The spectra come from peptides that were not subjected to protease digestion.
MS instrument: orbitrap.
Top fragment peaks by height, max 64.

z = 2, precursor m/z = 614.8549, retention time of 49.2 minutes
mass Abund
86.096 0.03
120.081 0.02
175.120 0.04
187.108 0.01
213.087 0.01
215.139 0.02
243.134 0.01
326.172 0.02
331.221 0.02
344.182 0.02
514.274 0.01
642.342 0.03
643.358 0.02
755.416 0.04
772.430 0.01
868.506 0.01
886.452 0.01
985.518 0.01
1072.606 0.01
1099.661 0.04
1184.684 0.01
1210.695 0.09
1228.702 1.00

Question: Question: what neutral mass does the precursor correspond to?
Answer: The m/z less the proton mass (1.00728), all multiplied by 2, is 1227.695 Da.

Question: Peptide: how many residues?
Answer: A total of 10 residues.

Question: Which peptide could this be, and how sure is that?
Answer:
  ETLLLQAERR | near certain

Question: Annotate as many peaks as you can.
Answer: 175.120 is y1 +R, 331.221 is y2 +R, 1099.661 is y9, 344.182 is b3 +ETL, 514.274 is y4-NH3, 755.416 is y6-NH3, 868.506 is y7-NH3, 213.087 is b2-H2O, 326.172 is b3-H2O, 1228.702 is precursor, 86.096 is imm(L/I)

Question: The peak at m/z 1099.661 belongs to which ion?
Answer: m/z 1099.661 represents y9, namely the last 9 residues (TLLLQAERR), charge 1+.

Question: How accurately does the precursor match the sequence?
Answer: The deviation from the calculated m/z of 614.8540 is +1.4 ppm.

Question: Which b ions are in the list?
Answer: b3.

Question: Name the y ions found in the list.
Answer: y1, y2 and y9.